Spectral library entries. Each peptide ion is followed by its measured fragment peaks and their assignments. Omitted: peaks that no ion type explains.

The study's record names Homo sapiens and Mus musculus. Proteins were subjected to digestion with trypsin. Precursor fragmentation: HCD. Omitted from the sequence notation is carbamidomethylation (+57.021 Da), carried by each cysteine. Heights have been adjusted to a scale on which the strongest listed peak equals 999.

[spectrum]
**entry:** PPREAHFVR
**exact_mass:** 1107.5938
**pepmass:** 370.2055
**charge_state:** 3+
Peak m/z,intensity,annotation
110.071,211,immonium H
112.087,34,immonium R-17
120.081,105,immonium F
158.093,23,y1-17
175.119,162,y1
254.161,23,internal-PR
257.160,23,y2-17
274.188,51,y2
279.663,39,y4^2
337.851,22,y8^3
344.680,32,b6^2
364.530,37,parent-17^3
421.255,158,y3
457.750,24,y7^2
497.275,23,y8-18^2
497.766,139,y8-17^2
506.277,999,y8^2
551.296,48,b5
558.316,27,y4
591.299,26,internal-PREAH
629.346,36,y5
758.392,43,y6
Conf.: 0.99

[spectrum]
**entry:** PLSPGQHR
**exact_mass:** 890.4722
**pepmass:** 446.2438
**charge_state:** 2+
Peak m/z,intensity,annotation
110.071,85,immonium H
175.118,254,y1
183.149,789,a2
211.144,405,b2
297.659,170,y5^2
298.175,199,b3
332.167,95,y6-18^2
341.174,175,y6^2
395.229,602,b4
594.310,717,y5
681.342,999,y6
794.430,325,y7
Conf.: 0.98